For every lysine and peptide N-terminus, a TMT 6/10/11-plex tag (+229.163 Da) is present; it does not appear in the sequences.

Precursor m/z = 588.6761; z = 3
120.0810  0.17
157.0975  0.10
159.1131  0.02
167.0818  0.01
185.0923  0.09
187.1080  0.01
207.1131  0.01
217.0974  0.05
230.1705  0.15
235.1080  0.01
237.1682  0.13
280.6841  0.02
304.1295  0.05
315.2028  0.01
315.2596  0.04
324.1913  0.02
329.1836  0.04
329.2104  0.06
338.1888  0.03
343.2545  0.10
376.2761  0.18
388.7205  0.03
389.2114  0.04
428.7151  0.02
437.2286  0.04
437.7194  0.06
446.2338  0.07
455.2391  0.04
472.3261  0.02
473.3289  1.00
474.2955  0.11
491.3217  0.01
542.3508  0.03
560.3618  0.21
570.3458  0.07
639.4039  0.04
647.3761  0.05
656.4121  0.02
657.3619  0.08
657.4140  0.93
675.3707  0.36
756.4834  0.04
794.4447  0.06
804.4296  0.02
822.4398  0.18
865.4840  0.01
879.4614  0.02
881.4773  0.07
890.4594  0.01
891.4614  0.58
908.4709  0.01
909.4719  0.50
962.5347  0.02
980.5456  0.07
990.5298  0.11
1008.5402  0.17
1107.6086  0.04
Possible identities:
- IMNSFSVVPSPK [confident, 99%]
PTMs: only the fixed ones
Chemical formula: C75[13C]8H136N16[15N]2O21S
Monoisotopic mass: 1763.0057 Da
Mass error: +0.4 ppm
Matched intensity: 90%
Cleavages seen: 10 of 11
Observed mass: 1763.006 Da
Order not shown by the fragments: N3-S4
Fragment assignments: 120.0810 immonium F, 157.0975 internal PS-CO, 159.1131 internal SV-CO, 167.0818 internal PS-H2O, 185.0923 internal PS, 187.1080 internal SV, 207.1131 internal SF-CO, 217.0974 internal SF-H2O, 230.1705 intact tag, 235.1080 internal SF, 237.1682 y2²⁺, 280.6841 y3²⁺, 315.2596 a1, 329.2104 y4²⁺, 343.2545 b1, 376.2761 y1, 473.3289 y2, 474.2955 b2, 542.3508 y3-H2O, 560.3618 y3, 639.4039 y4-H2O, 647.3761 a4, 657.3619 b4-H2O, 657.4140 y4, 675.3707 b4, 756.4834 y5, 794.4447 a5, 804.4296 b5-H2O, 822.4398 b5, 881.4773 a6, 891.4614 b6-H2O, 909.4719 b6, 980.5456 a7, 990.5298 b7-H2O, 1008.5402 b7, 1107.6086 b8

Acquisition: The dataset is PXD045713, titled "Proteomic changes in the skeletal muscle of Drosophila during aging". Taxon: Drosophila melanogaster. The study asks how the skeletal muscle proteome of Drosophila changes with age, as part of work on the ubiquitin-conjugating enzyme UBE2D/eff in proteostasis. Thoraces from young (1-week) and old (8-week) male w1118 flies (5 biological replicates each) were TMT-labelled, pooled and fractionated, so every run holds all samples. Enzyme used for proteolysis: trypsin. Acquired on Orbitrap Fusion with HCD.